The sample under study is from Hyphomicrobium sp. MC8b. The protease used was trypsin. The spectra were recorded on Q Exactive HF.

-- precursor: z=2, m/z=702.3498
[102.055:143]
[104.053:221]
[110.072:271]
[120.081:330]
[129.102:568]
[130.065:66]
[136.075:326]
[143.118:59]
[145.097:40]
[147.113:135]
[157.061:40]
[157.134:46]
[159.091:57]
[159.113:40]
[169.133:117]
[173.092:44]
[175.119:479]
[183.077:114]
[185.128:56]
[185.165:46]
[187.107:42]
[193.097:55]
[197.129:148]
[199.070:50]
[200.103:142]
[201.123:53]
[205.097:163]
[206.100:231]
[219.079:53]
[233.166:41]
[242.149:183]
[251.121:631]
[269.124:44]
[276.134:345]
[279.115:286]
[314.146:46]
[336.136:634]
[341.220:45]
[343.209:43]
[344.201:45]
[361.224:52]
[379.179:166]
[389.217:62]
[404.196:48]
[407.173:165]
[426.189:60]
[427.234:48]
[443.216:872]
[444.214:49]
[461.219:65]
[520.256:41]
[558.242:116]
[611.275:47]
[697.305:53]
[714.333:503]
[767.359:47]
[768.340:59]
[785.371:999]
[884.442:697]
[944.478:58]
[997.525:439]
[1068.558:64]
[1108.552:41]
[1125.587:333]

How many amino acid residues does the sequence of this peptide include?
It contains 13 residues.

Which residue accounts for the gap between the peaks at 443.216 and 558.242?
They sit 115.026 apart, and that matches aspartate (D) (residue mass 115.027).

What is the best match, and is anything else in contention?
MFGALVAGVDHMR (confident)

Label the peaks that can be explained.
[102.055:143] n/a
[104.053:221] imm M
[110.072:271] imm H
[120.081:330] imm F
[129.102:568] n/a
[130.065:66] n/a
[136.075:326] n/a
[143.118:59] n/a
[145.097:40] n/a
[147.113:135] n/a
[157.061:40] n/a
[157.134:46] AL-CO internal
[159.091:57] n/a
[159.113:40] n/a
[169.133:117] n/a
[173.092:44] n/a
[175.119:479] y1
[183.077:114] n/a
[185.128:56] AL internal
[185.165:46] n/a
[187.107:42] n/a
[193.097:55] n/a
[197.129:148] n/a
[199.070:50] n/a
[200.103:142] n/a
[201.123:53] n/a
[205.097:163] FG internal
[206.100:231] n/a
[219.079:53] n/a
[233.166:41] n/a
[242.149:183] GAL internal
[251.121:631] a2
[269.124:44] n/a
[276.134:345] FGA internal
[279.115:286] b2
[314.146:46] n/a
[336.136:634] b3
[341.220:45] GALV internal
[343.209:43] n/a
[344.201:45] n/a
[361.224:52] n/a
[379.179:166] a4
[389.217:62] FGAL internal
[404.196:48] n/a
[407.173:165] b4
[426.189:60] y3-NH3
[427.234:48] n/a
[443.216:872] y3
[444.214:49] n/a
[461.219:65] n/a
[520.256:41] b5
[558.242:116] y4
[611.275:47] n/a
[697.305:53] y6-NH3
[714.333:503] y6
[767.359:47] y7-H2O
[768.340:59] y7-NH3
[785.371:999] y7
[884.442:697] y8
[944.478:58] n/a
[997.525:439] y9
[1068.558:64] y10
[1108.552:41] y11-NH3
[1125.587:333] y11

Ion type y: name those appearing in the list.
y1, y3, y4, y6, y7, y8, y9, y10 and y11.

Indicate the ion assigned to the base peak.
m/z 785.371 is y7: the last 7 residues (AGVDHMR), charge 1+.

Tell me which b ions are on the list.
b2, b3, b4 and b5.

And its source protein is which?
Beta-alanine--pyruvate transaminase (SAMN04488557_1915, A0A1I7NFI6, Hyphomicrobium facile), residues 165 to 177.